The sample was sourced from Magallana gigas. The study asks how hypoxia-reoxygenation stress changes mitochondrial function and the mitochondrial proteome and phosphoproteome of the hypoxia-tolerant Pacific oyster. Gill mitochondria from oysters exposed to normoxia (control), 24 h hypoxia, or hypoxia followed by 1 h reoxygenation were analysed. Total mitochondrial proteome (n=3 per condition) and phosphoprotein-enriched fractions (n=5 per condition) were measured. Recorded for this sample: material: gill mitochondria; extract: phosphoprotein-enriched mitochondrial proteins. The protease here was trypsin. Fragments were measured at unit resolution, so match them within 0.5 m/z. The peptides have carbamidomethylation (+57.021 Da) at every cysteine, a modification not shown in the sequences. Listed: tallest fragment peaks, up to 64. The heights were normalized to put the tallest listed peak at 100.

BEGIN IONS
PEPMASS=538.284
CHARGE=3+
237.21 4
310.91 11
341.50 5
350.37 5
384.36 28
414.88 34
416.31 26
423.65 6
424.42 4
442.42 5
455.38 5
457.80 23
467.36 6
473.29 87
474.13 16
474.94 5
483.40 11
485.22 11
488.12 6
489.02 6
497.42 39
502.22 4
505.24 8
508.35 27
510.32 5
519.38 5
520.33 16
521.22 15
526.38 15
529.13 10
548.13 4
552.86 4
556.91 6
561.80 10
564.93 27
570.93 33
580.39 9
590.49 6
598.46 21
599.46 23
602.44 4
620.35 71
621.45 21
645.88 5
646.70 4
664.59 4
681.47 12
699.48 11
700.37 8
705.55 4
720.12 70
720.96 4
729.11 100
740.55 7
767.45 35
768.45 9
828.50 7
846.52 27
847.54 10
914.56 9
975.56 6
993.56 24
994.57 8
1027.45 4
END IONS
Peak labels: 237.21: y5^2; 310.91: y6^2; 350.37: b8^2; 384.36: y7^2; 414.88: b9-H2O^2; 416.31: y4; 457.80: y8^2; 467.36: b6-H2O; 473.29: y5; 474.13: y5 M+1; 485.22: b6; 497.42: b10^2; 508.35: y9^2; 561.80: b11-H2O^2; 564.93: y10^2; 570.93: b11^2; 580.39: b7-H2O; 590.49: b12-H2O^2; 598.46: b7; 599.46: b12^2; 602.44: y6-H2O; 620.35: y6; 681.47: b8-H2O; 699.48: b8; 705.55: b14^2; 720.12: y14-H2O^2; 729.11: y14^2; 767.45: y7; 768.45: y7 M+1; 828.50: b9-H2O; 846.52: b9; 847.54: b9 M+1; 914.56: y8; 975.56: b10-H2O; 993.56: b10; 994.57: b10 M+1
Candidate peptides:
1. GVGSALLTFFFGPDGK, 99%
Elemental formula: C77H113N17O21; Matched intensity: 81%; Backbone bonds with an ion: 9 of 15; Observed mass: 1611.830 Da